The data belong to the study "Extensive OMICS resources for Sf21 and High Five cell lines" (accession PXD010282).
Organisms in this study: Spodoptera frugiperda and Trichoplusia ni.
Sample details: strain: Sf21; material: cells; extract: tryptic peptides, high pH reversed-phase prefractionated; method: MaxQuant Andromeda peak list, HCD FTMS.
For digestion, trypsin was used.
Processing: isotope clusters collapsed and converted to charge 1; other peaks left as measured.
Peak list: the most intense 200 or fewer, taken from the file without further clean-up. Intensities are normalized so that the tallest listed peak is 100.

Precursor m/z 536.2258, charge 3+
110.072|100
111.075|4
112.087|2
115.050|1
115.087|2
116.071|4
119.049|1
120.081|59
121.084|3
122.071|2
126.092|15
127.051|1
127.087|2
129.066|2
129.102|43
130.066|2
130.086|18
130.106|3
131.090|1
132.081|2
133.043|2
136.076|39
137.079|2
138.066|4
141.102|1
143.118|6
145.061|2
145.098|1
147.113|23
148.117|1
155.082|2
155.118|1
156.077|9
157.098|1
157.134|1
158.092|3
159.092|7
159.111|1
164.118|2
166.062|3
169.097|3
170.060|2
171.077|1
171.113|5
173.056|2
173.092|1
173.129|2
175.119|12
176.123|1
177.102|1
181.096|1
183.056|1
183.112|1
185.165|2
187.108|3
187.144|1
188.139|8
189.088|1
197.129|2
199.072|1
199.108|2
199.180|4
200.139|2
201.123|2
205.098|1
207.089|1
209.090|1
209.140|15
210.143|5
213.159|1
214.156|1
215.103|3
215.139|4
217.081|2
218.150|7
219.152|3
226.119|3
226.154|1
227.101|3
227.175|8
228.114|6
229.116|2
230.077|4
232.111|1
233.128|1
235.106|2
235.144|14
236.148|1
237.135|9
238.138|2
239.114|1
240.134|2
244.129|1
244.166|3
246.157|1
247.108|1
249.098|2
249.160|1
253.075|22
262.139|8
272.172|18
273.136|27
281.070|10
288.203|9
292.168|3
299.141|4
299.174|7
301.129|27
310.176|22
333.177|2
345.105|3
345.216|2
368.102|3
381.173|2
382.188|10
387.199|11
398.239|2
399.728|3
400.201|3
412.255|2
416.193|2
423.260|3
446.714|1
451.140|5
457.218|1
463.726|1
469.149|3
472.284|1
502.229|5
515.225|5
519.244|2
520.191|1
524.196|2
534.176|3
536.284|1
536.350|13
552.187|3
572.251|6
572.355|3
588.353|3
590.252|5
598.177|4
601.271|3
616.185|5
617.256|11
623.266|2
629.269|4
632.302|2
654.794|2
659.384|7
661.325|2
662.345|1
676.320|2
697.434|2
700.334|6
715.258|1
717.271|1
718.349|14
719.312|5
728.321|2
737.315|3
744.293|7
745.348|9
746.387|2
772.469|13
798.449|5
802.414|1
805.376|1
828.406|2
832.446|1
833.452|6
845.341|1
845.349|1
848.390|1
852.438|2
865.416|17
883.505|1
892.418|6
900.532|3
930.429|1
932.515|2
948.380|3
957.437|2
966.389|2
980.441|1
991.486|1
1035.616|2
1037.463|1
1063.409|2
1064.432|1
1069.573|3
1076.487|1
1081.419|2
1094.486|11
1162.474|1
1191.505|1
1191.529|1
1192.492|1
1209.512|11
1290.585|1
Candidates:
  C(pyrocam)HSTM(ox)VFKDDDRP - 0.75
  something else - 0.25
Measured neutral mass: 1605.656 Da
Annotated peaks:
110.072 → imm(H)
111.075 → imm(H) isotope
112.087 → imm(R-17)
116.071 → y1
120.081 → imm(F)
121.084 → imm(F) isotope
253.075 → a2
272.172 → y2
281.070 → b2
368.102 → b3
387.199 → y3
446.714 → y7^2
451.140 → b4-18
469.149 → b4
502.229 → y4
552.187 → b5-64
598.177 → b5-18
616.185 → b5
617.256 → y5
654.794 → y11-18^2
715.258 → b6
728.321 → y6-17
745.348 → y6
892.418 → y7
991.486 → y8